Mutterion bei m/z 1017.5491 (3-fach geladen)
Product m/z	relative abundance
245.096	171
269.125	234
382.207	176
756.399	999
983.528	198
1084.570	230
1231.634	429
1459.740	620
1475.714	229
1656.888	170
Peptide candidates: {"AQSIPM[Oxidation]VVALIAGQPVPMFTGAVPEQQVR": "about even, 55%"}
Observed mass: 3049.625 Da
Annotated peaks: y(6) 756.399, y(9) 983.528, y(10) 1084.570, y(11) 1231.634, y(13) 1459.740, b(3)-H2O 269.125, b(4)-H2O 382.207, int. PM[Oxidation] 245.096

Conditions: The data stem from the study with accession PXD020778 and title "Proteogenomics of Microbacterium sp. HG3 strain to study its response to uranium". The analysed material came from Microbacterium sp. Sample conditions: strain: HG3. Proteolysis: trypsin. Source instrument: Q Exactive HF.